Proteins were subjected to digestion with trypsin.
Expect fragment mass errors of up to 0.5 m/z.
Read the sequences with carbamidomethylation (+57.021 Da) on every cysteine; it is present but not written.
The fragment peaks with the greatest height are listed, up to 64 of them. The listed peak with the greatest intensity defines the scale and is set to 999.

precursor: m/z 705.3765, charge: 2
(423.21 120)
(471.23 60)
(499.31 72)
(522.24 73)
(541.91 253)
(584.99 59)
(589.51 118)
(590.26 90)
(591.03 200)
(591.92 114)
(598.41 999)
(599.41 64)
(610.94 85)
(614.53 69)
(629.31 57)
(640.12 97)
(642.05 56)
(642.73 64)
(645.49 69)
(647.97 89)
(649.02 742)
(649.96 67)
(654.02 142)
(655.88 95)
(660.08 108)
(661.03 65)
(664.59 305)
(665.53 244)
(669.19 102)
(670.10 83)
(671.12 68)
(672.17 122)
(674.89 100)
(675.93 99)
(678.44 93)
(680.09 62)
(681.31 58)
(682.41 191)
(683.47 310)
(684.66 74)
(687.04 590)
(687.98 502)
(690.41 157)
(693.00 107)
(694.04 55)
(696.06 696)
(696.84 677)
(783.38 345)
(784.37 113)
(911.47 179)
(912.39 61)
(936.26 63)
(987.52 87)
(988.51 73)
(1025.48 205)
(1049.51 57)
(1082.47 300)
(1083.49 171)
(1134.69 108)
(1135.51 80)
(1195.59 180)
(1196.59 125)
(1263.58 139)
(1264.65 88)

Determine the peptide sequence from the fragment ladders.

The precursor is at m/z 705.3765, its charge is 2+, and its neutral mass is 1408.738 Da.

y ions, from the C-terminus, starting at water plus a proton (19.018):
y 423.21: +404.19 = an unassigned stretch
y 522.24: +99.03 = V
y 682.41: +160.17 = C(+57.02)
y 783.38: +100.97 = T
y 911.47: +128.09 = K/Q
y 1025.48: +114.01 = N
y 1082.47: +56.99 = G
y 1195.59: +113.12 = L/I
Step from the last y ion to MH+: 214.16 = perhaps D + V, or L/I + T (order unknown)

The b ladder begins at 1.007 (a proton) and is read from the N-terminus:
b 499.31: +498.30 = an unassigned stretch
b 987.52: +488.21 = an unassigned stretch
b 1134.69: +147.17 = F
b 1263.58: +128.89 = E
Spacing between the final b ion and MH+ minus water: 128.16 = K/Q

Result: (214.16 Da)LGN(K/Q)TCVFE(K/Q), incomplete where a mass is shown. Leu and Ile weigh the same, so both are written L.

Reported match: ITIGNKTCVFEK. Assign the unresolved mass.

Gap 214.16 -> IT (214.132)
The peptide's calculated mass is 1408.738 Da.

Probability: 0.99
Fragment assignments: {"423.21": "y(3)+", "522.24": "y(4)+", "682.41": "y(5)+", "783.38": "y(6)+", "911.47": "y(7)+", "1025.48": "y(8)+", "1082.47": "y(9)+", "541.91": "y(9)++", "1195.59": "y(10)+", "598.41": "y(10)++", "649.02": "y(11)++", "499.31": "b(5)+", "987.52": "b(9)+", "1134.69": "b(10)+", "1263.58": "b(11)+", "471.23": "a(5)+", "696.06": "p-H2O++", "784.37": "y(6)+ isotope", "912.39": "y(7)+ isotope", "1083.49": "y(9)+ isotope", "1135.51": "b(10)+ isotope", "1196.59": "y(10)+ isotope", "1264.65": "b(11)+ isotope"}